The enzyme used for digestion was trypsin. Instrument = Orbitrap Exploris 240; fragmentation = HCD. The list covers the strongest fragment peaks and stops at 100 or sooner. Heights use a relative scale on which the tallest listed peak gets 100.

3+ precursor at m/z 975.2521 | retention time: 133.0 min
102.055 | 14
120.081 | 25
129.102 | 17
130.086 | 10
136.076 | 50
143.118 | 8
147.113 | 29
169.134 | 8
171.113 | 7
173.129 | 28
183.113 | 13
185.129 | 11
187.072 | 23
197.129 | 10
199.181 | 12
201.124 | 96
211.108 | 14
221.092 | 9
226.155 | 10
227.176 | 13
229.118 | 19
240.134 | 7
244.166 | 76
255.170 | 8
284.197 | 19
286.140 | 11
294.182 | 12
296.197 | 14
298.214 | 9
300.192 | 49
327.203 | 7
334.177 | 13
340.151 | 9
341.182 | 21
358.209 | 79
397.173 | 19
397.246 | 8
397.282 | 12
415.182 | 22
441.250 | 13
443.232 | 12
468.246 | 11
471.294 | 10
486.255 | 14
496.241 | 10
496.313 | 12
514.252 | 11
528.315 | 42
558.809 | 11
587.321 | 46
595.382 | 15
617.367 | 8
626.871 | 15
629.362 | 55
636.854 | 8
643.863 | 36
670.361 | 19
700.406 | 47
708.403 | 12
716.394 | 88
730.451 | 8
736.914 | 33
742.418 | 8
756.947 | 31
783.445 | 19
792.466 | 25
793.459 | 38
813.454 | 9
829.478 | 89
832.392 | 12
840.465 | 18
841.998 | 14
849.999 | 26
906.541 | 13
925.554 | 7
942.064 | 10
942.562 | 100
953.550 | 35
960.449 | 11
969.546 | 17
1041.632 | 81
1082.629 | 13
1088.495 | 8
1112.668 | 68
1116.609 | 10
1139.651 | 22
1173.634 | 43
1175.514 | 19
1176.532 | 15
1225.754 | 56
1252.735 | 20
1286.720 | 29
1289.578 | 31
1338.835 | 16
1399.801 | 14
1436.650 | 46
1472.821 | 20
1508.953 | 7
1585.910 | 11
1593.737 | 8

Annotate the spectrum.
942.56	y9
201.12	b2
829.48	y8
716.39	y7
1041.63	y10
358.21	y3
244.17	y2
1112.67	y11
1225.75	y12
629.36	y6
136.08	imm Y
300.19	b3
528.32	y5
147.11	y1
173.13	a2
1139.65	b12
341.18	y3-17
1472.82	b15
1252.74	b13
284.20	int(LGI)
129.10	y1-18
969.55	b10
1338.84	y13
595.38	b6
296.20	int(VPV)
334.18	int(GIY)
227.18	int(LI)
1082.63	b11
183.11	b2-18
496.31	b5
397.28	int(GLII)
199.18	int(LI-28)
443.23	int(PVVM(ox))
185.13	int(IA)
1585.91	b16
471.29	y4
226.16	y2-18
197.13	int(VP)
130.09	y1-17
221.09	int(YG)
813.45	b8
298.21	int(IIA)
397.25	b4
742.42	b7
143.12	int(LG-28)
169.13	int(VP-28)
327.20	int(GVLG)
171.11	int(LG)
1508.95	y15

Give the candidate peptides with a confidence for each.
SIVPVVM(ox)AGVLGIYGLIIAVIISTGINPK [99%]

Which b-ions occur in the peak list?
b2, b3, b4, b5, b6, b7, b8, b10, b11, b12, b13, b15 and b16.